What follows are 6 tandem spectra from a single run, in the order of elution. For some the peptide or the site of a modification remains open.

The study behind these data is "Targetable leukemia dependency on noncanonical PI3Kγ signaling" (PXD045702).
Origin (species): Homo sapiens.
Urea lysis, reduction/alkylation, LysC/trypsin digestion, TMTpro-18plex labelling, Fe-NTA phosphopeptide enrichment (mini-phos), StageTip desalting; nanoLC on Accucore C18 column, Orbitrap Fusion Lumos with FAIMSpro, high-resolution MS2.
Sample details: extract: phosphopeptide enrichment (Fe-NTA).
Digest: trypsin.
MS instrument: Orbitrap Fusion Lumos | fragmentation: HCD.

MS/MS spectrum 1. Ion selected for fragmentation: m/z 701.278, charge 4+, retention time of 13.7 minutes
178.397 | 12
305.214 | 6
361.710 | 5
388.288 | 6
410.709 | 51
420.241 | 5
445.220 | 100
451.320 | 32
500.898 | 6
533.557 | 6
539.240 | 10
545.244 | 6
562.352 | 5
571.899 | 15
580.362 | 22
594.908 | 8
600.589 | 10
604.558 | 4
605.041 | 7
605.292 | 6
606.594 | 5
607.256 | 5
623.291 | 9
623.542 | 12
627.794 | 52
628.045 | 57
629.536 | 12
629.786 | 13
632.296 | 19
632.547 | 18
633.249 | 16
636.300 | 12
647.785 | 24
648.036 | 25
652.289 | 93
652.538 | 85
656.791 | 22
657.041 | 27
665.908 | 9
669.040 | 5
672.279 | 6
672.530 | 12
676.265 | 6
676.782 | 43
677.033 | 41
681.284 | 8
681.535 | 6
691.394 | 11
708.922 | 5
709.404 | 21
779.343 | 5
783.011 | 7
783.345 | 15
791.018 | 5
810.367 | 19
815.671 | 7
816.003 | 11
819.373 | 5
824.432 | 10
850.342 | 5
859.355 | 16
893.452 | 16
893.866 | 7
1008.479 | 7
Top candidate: (tmtpro)-DREDS(ph)PERC(cam)S(ph)DS(ph)DEEK(tmtpro)
Reliability: 99%
Peaks accounted for:
- 451.320: y1 +K(tmtpro)
- 580.362: y2 +E
- 709.404: y3 +E
- 824.432: y4 +D
- 420.241: b1 +(tmtpro)-D
- 410.709: b4^2+ +RED
- 607.256: b7^2+ +S(ph)PE
- 604.558: b11^3+
- 562.352: y2-H2O
- 691.394: y3-H2O
- 893.452: y5-H3PO4
- 1008.479: y6-H3PO4
- 859.355: y11-H3PO4^2+
- 445.220: b5-H3PO4^2+
- 676.782: parent-H3PO4^4+
- 305.214: tag ion
- 677.033: parent-H3PO4^4+ iso1

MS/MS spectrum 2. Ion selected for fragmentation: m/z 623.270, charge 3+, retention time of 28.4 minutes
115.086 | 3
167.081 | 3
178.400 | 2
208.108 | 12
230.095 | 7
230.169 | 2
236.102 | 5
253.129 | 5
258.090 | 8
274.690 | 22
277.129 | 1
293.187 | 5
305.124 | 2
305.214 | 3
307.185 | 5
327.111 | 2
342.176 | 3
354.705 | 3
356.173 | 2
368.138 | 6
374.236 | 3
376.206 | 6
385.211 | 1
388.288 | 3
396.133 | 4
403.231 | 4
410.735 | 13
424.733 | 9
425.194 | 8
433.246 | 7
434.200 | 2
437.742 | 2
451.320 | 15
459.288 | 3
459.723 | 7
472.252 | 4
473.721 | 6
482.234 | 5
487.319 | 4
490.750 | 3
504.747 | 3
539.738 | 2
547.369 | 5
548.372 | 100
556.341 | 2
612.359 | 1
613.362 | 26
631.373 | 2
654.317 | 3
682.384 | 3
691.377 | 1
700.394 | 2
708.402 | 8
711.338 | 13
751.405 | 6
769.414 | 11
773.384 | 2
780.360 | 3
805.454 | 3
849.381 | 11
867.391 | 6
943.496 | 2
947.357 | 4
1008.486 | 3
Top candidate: (tmtpro)-S(ph)LS(ph)GSS(ph)PC(cam)PK(tmtpro)
Reliability: 80%
Other candidates: (tmtpro)-S(ph)LSGS(ph)S(ph)PC(cam)PK(tmtpro) (prob. 15%)
Peaks accounted for, assuming the first:
- 451.320: y1 +K(tmtpro)
- 548.372: y2 +P
- 274.690: y2^2+
- 708.402: y3 +C(cam)
- 354.705: y3^2+
- 805.454: y4 +P
- 403.231: y4^2+
- 691.377: y3-NH3
- 437.742: y5-H3PO4^2+
- 487.319: b2-H3PO4
- 654.317: b3-H3PO4
- 711.338: b4-H3PO4
- 230.095: internal PC(cam)-CO
- 258.090: internal PC(cam)
- 305.214: tag ion

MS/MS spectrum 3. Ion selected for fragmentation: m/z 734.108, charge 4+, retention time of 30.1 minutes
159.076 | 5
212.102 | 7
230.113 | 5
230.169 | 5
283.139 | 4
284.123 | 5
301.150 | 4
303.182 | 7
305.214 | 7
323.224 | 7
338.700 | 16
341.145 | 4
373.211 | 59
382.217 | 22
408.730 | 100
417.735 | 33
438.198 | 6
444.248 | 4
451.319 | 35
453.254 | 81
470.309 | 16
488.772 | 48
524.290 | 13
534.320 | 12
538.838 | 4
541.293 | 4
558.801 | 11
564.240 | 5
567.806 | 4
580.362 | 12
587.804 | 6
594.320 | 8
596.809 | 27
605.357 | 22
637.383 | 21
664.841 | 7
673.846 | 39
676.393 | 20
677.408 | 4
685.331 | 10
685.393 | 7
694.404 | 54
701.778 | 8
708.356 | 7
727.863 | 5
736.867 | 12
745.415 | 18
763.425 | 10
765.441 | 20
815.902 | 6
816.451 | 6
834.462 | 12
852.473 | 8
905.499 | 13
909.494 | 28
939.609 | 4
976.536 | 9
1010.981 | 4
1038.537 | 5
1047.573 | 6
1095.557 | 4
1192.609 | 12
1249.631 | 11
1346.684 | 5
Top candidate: (tmtpro)-SAAAASAAAASAASGS(ph)PGPGEGSAGGEK(tmtpro)
Reliability: 80%
Other candidates: (tmtpro)-SAAAASAAAAS(ph)AASGSPGPGEGSAGGEK(tmtpro) (prob. 15%)
Peaks accounted for, assuming the first:
- 451.319: y1 +K(tmtpro)
- 580.362: y2 +E
- 637.383: y3 +G
- 694.404: y4 +G
- 765.441: y5 +A
- 852.473: y6 +S
- 909.494: y7 +G
- 1038.537: y8 +E
- 1095.557: y9 +G
- 1192.609: y10 +P
- 596.809: y10^2+
- 1249.631: y11 +G
- 1346.684: y12 +P
- 673.846: y12^2+
- 534.320: b3 +(tmtpro)-SAA
- 605.357: b4 +A
- 676.393: b5 +A
- 763.425: b6 +S
- 834.462: b7 +A
- 905.499: b8 +A
- 976.536: b9 +A
- 1047.573: b10 +A
- 338.700: y4-H2O^2+
- 417.735: y6-H2O^2+
- 587.804: y10-H2O^2+
- 664.841: y12-H2O^2+
- 708.356: y13-H3PO4^2+
- 736.867: y14-H3PO4^2+
- 815.902: y16-H3PO4^2+
- 745.415: b6-H2O
- 816.451: b7-H2O
- 159.076: internal AS
- 212.102: internal GPG
- 230.113: internal AAS
- 284.123: internal PGE
- 301.150: internal AAAS
- 341.145: internal GPGE
- 438.198: internal PGPGE
- 305.214: tag ion

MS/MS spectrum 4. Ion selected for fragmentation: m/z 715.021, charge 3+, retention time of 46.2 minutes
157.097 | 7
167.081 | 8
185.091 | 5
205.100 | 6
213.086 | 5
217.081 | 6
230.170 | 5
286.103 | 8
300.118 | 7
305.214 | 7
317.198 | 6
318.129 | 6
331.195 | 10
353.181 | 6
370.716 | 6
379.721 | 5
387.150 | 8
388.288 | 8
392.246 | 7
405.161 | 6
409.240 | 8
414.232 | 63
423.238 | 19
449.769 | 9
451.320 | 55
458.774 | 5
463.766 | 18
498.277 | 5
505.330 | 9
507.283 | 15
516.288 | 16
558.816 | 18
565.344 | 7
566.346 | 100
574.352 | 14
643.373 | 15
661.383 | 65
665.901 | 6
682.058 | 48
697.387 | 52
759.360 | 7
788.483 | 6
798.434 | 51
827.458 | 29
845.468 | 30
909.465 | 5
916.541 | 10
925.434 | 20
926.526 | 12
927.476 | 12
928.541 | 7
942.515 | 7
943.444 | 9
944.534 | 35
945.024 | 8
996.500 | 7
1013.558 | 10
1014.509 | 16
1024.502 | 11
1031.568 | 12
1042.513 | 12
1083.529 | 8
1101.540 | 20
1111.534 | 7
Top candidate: (tmtpro)-SIS(ph)SPSVSSETMDK(tmtpro)
Reliability: 70%
Other candidates: (tmtpro)-SISS(ph)PSVSSETMDK(tmtpro) (prob. 30%)
Peaks accounted for, assuming the first:
- 451.320: y1 +K(tmtpro)
- 566.346: y2 +D
- 697.387: y3 +M
- 798.434: y4 +T
- 927.476: y5 +E
- 1014.509: y6 +S
- 1101.540: y7 +S
- 392.246: b1 +(tmtpro)-S
- 505.330: b2 +I
- 759.360: b4 +S(ph)S
- 943.444: b6 +PS
- 1042.513: b7 +V
- 909.465: y5-H2O
- 996.500: y6-H2O
- 1083.529: y7-H2O
- 574.352: b3-H3PO4
- 661.383: b4-H3PO4
- 845.468: b6-H3PO4
- 925.434: b6-H2O
- 944.534: b7-H3PO4
- 1024.502: b7-H2O
- 1031.568: b8-H3PO4
- 1111.534: b8-H2O
- 157.097: internal SP-CO
- 167.081: internal SP-H2O
- 185.091: internal SP
- 217.081: internal SE
- 300.118: internal SET-H2O
- 318.129: internal SET
- 405.161: internal SSET
- 305.214: tag ion

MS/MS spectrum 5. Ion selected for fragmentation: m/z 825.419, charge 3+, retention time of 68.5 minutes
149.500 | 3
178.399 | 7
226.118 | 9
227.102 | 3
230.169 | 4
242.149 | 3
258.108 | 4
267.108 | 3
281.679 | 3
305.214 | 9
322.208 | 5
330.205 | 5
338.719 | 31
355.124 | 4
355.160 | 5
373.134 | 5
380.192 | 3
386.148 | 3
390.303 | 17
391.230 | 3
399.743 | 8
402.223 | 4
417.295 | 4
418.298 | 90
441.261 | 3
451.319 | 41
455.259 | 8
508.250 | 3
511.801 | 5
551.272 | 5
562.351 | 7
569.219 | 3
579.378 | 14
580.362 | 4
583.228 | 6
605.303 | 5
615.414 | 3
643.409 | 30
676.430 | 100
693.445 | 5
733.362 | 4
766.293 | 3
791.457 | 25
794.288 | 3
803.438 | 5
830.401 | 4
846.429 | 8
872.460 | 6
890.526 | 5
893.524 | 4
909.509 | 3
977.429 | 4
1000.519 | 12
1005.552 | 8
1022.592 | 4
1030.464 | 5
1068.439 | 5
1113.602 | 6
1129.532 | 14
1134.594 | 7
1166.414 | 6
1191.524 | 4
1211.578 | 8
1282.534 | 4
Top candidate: (tmtpro)-IPQC(cam)S(ph)QLQEDVDPQK(tmtpro) isolated at M+1
Reliability: 99%
Peaks accounted for:
- 451.319: y1 +K(tmtpro)
- 579.378: y2 +Q
- 676.430: y3 +P
- 338.719: y3^2+
- 791.457: y4 +D
- 890.526: y5 +V
- 1005.552: y6 +D
- 1134.594: y7 +E
- 418.298: b1 +(tmtpro)-I
- 643.409: b3 +PQ
- 803.438: b4 +C(cam)
- 1211.578: b7 +S(ph)QL
- 562.351: y2-NH3
- 281.679: y2-NH3^2+
- 330.205: y3-NH3^2+
- 872.460: b5-H3PO4
- 1000.519: b6-H3PO4
- 1113.602: b7-H3PO4
- 390.303: a1
- 615.414: a3
- 226.118: internal PQ
- 242.149: internal QL
- 258.108: internal QE
- 355.124: internal QED-H2O
- 373.134: internal QED
- 386.148: internal PQC(cam)
- 794.288: internal PQC(cam)S(ph)QL
- 305.214: tag ion

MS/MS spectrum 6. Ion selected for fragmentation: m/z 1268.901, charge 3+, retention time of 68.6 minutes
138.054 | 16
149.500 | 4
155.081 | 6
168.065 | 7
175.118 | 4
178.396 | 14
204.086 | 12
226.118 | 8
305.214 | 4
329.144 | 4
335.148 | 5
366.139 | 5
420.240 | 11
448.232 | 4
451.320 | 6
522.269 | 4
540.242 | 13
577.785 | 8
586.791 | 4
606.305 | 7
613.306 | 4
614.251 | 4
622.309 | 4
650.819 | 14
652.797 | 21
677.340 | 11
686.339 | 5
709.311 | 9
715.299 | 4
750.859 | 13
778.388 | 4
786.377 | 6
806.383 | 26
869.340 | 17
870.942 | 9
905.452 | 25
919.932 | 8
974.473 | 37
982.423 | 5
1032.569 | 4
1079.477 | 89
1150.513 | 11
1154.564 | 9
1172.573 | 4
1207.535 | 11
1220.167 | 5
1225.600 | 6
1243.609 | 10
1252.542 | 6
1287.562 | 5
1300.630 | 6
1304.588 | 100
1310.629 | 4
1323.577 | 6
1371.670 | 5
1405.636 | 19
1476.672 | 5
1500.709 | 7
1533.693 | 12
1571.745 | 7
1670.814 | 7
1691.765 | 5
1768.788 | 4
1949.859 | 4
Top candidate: (tmtpro)-N(deam)GEAEVS(ph)PTAGAEAVSGGGSGTGATPGAPLC(cam)C(cam)TLC(cam)R
Reliability: 90%
Peaks accounted for:
- 175.118: y1 +R
- 335.148: y2 +C(cam)
- 448.232: y3 +L
- 709.311: y5 +C(cam)T
- 869.340: y6 +C(cam)
- 982.423: y7 +L
- 1079.477: y8 +P
- 540.242: y8^2+
- 1150.513: y9 +A
- 1207.535: y10 +G
- 1304.588: y11 +P
- 652.797: y11^2+
- 1405.636: y12 +T
- 1476.672: y13 +A
- 1533.693: y14 +G
- 1691.765: y16 +GT
- 1949.859: y20
- 420.240: b1 +(tmtpro)-N(deam)
- 606.305: b3 +GE
- 677.340: b4 +A
- 806.383: b5 +E
- 905.452: b6 +V
- 1768.788: b15
- 1287.562: y11-NH3
- 974.473: b7-H3PO4
- 1172.573: b9-H3PO4
- 1252.542: b9-H2O
- 1243.609: b10-H3PO4
- 1323.577: b10-H2O
- 1300.630: b11-H3PO4
- 1371.670: b12-H3PO4
- 1500.709: b13-H3PO4
- 1571.745: b14-H3PO4
- 1670.814: b15-H3PO4
- 778.388: a5
- 155.081: internal PG
- 226.118: internal PGA
- 329.144: internal AGAE
- 305.214: tag ion